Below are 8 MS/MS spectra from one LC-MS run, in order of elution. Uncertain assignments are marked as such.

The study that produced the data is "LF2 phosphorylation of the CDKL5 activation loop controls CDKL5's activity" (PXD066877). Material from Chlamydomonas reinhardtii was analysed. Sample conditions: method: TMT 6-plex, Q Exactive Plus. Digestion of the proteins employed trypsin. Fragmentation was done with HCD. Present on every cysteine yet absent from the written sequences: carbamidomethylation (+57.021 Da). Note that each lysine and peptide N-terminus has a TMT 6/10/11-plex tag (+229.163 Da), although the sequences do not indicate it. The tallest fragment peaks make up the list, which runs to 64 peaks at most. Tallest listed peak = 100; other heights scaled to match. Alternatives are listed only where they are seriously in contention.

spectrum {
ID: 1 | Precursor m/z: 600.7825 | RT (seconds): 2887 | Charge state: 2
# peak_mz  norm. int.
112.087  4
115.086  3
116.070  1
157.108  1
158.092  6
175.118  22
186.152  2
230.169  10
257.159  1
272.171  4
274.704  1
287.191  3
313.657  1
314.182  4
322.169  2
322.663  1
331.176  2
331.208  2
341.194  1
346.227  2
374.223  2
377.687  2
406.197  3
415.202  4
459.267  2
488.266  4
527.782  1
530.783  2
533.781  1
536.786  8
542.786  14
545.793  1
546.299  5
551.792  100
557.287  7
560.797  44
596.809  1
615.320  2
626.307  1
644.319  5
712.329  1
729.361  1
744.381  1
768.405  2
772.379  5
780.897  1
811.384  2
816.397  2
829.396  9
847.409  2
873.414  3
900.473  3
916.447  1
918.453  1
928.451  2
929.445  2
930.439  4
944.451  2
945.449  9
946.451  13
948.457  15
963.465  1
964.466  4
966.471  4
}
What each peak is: 112.087: immonium R-NH3, 157.108: y1-H2O, 158.092: y1-NH3, 175.118: y1, 230.169: intact tag, 257.159: y2-NH3, 287.191: b1, 314.182: y3-NH3, 331.208: y3, 346.227: a2, 374.223: b2, 459.267: y4, 488.266: b3, 546.299: y5, 551.792: precursor-H3PO4++, 557.287: b4-H3PO4, 615.320: y6-H3PO4, 644.319: b5-H3PO4, 729.361: y7-H3PO4, 772.379: b6-H3PO4, 816.397: y8-H3PO4, 829.396: b7-H3PO4
ID: GSNS[Phospho]SQGVR
Certainty: 0.98
Calculated mass: 1199.5499 Da

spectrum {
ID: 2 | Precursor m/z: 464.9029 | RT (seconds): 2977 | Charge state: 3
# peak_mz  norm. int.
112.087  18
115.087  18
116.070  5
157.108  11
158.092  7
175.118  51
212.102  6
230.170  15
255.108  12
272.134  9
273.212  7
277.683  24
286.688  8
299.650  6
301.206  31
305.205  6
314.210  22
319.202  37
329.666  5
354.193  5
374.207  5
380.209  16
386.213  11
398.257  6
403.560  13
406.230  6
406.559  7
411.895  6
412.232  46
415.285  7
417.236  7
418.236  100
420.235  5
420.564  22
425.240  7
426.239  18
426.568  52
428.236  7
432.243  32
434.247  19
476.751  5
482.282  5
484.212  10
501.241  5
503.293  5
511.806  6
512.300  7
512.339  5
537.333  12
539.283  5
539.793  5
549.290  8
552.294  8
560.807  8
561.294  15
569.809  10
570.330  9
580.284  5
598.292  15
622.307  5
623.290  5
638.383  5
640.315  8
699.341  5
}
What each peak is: 112.087: immonium R-NH3, 157.108: y1-H2O, 158.092: y1-NH3, 175.118: y1, 230.170: intact tag, 272.134: y2-H2O, 273.212: a1, 277.683: b3++, 301.206: b1, 319.202: b4-H3PO4++, 329.666: y5++, 398.257: b2, 425.240: b6-H3PO4++, 428.236: y3-H2O, 432.243: precursor-H3PO4+++, 484.212: int(PDRD), 503.293: b7-H3PO4++, 537.333: b3-NH3, 560.807: b8-H3PO4++, 640.315: y5-H2O
ID: APRT[Phospho]PDRDR
Certainty: 0.99
Calculated mass: 1391.6874 Da

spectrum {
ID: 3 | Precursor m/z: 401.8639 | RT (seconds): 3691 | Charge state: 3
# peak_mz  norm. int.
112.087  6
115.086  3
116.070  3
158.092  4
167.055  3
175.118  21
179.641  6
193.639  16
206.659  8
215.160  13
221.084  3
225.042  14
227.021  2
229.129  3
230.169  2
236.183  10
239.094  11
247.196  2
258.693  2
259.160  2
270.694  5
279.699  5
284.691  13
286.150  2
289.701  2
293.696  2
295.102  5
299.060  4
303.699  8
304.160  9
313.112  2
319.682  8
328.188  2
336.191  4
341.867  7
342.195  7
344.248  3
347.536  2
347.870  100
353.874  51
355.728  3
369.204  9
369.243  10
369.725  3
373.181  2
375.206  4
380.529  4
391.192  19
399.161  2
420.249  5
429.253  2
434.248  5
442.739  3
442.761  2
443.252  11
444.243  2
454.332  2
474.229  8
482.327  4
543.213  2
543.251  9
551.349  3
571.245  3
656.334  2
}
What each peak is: 112.087: immonium R-NH3, 158.092: y1-NH3, 175.118: y1, 193.639: b1++, 230.169: intact tag, 284.691: b3-H3PO4++, 286.150: y2-H2O, 304.160: y2, 369.204: precursor-H3PO4+++, 373.181: y3-H2O, 380.529: precursor-CH4SO+++, 391.192: y3, 474.229: y4-CH4SO, 482.327: b2-NH3
ID: RLS[Phospho]M[Oxidation]SER
Certainty: 0.95
Calculated mass: 1202.5682 Da

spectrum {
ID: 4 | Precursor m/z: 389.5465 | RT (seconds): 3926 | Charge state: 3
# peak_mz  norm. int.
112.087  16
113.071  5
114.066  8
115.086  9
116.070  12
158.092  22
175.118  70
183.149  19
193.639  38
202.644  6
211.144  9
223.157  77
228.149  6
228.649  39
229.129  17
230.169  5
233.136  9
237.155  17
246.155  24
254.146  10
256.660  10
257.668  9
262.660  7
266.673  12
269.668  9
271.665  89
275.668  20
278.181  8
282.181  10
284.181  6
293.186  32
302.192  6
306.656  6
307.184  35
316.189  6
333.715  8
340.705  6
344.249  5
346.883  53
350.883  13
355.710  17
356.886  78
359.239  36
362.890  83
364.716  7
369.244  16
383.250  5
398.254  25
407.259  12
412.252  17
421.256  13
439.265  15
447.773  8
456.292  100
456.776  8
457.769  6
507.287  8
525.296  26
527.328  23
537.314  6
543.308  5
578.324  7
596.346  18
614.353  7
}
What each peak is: 112.087: immonium R-NH3, 158.092: y1-NH3, 175.118: y1, 183.149: int(PL-CO), 193.639: b1++, 211.144: int(PL), 228.149: b2-H2O++, 228.649: y4++, 229.129: y2-NH3, 230.169: intact tag, 237.155: b2++, 246.155: y2, 271.665: b3-H3PO4++, 282.181: int(APL), 307.184: b4-H3PO4++, 355.710: b5-H3PO4++, 356.886: precursor-H3PO4+++, 359.239: y3, 412.252: b6-H3PO4++, 439.265: y4-NH3, 447.773: b7-H3PO4++, 456.292: y4, 527.328: y5, 596.346: y6-H3PO4
ID: RSS[Phospho]APLAR
Certainty: 0.75
Alternatives: RS[Phospho]SAPLAR (confidence 0.20)

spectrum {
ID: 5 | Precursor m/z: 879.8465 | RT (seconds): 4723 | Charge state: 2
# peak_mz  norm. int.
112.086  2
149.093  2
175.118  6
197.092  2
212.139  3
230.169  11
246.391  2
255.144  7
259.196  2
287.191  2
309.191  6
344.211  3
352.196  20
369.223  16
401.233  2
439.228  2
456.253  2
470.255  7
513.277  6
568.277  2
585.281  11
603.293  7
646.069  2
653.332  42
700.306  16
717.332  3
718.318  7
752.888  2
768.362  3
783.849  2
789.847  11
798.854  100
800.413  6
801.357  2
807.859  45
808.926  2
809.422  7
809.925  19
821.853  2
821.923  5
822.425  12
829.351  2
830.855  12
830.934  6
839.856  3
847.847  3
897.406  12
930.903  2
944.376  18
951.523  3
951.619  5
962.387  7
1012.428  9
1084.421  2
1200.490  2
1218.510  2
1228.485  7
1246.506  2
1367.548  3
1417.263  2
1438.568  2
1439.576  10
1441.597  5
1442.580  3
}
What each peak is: 112.086: immonium R-NH3, 175.118: y1, 230.169: intact tag, 255.144: y2-NH3, 259.196: a1, 287.191: b1, 344.211: b2, 352.196: y3-NH3, 369.223: y3, 401.233: b3, 439.228: y4-NH3, 456.253: y4, 470.255: b4-H3PO4, 513.277: y5, 585.281: b5-H3PO4, 653.332: y7-CH4SO, 700.306: b6-H3PO4, 717.332: y7, 768.362: y8-CH4SO, 829.351: b7-H3PO4, 830.855: precursor-H3PO4++, 847.847: precursor-CH4SO++, 897.406: y9-CH4SO, 944.376: b8-H3PO4, 1012.428: y10-CH4SO
ID: GGGS[Phospho]DDEDGM[Oxidation]GSPPR
Certainty: 0.99
Calculated mass: 1757.6767 Da

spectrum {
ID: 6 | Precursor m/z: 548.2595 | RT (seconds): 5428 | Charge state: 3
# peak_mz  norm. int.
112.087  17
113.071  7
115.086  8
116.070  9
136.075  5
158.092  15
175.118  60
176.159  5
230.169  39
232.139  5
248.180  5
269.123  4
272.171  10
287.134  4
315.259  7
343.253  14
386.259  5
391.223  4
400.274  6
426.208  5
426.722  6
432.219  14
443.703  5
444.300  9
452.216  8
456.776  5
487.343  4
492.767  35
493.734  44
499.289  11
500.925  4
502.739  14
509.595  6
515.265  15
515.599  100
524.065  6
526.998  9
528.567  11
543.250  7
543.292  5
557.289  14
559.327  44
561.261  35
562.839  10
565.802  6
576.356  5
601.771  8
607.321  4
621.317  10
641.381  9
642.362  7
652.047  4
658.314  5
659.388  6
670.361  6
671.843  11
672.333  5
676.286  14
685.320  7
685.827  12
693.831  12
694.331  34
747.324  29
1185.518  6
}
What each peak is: 112.087: immonium R-NH3, 158.092: y1-NH3, 175.118: y1, 230.169: intact tag, 287.134: y2-NH3, 315.259: a1, 343.253: b1, 432.219: y3, 443.703: y7-NH3++, 444.300: b2, 452.216: y7++, 492.767: b7-H3PO4++, 493.734: y8-H3PO4++, 515.599: precursor-H3PO4+++, 543.250: y4-H2O, 557.289: b8-H3PO4++, 559.327: b3, 561.261: y4, 601.771: y10-H3PO4++, 621.317: b9-H3PO4++, 642.362: b4-H3PO4, 676.286: y5, 747.324: y6
ID: LTDT[Phospho]RADEQER
Certainty: 0.99
Calculated mass: 1641.7562 Da

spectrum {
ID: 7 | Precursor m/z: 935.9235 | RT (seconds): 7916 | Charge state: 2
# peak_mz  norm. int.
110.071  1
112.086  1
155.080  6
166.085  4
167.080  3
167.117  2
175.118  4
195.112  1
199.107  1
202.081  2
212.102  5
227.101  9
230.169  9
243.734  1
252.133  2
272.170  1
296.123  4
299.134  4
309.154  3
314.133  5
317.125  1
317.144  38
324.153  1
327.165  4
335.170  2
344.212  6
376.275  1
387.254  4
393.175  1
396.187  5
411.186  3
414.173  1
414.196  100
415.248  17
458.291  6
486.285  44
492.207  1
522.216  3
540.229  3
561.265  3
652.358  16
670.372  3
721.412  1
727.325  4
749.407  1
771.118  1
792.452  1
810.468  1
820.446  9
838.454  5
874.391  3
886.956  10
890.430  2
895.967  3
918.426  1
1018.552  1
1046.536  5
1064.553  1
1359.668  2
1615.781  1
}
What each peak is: 155.080: int(PG), 167.117: int(PP-CO), 195.112: int(PP), 199.107: int(PE-CO), 202.081: y3-H2O, 212.102: int(PGG), 227.101: int(PE), 230.169: intact tag, 252.133: int(PPG), 299.134: y4-H2O, 309.154: int(PPGG), 317.144: y4, 324.153: int(PEP), 327.165: int(AAPS), 344.212: b1, 387.254: a2, 396.187: y5-H2O, 414.196: y5, 415.248: b2, 458.291: a3, 486.285: b3, 652.358: b5-H2O, 670.372: b5, 749.407: b6-H2O, 810.468: a7, 820.446: b7-H2O, 838.454: b7, 1046.536: b9-H2O, 1064.553: b9, 1359.668: b12-H3PO4
ID: NAAPSPAPEPS[Phospho]EPPGGS
Certainty: 0.90
Alternatives: NAAPS[Phospho]PAPEPSEPPGGS (confidence 0.10)
Calculated mass: 1869.8349 Da

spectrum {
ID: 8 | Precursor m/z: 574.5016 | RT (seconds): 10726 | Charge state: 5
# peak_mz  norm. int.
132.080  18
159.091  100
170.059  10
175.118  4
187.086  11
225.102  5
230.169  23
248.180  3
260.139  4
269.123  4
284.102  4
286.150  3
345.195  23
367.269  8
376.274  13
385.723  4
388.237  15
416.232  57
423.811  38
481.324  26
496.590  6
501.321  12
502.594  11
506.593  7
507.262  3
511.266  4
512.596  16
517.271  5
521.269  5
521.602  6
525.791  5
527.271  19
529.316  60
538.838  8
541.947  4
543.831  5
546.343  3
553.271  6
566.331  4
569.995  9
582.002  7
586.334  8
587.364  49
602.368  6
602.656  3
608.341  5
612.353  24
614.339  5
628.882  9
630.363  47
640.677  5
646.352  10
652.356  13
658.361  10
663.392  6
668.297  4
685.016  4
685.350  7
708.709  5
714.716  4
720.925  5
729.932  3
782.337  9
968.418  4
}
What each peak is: 159.091: immonium W, 230.169: intact tag, 286.150: int(ER), 345.195: b1, 367.269: y2++, 376.274: y1, 388.237: a2, 416.232: b2, 423.811: y3++, 481.324: y4++, 501.321: a3, 529.316: b3, 538.838: y5++, 587.364: y6++, 602.368: a4, 612.353: b4-H2O, 628.882: y7-H3PO4++, 630.363: b4, 685.016: y13+++, 685.350: y13+++ M+1, 720.925: y9-H3PO4++
ID: DALTWNDERPST[Phospho]PDDIKK
Certainty: 0.95
Calculated mass: 2867.4675 Da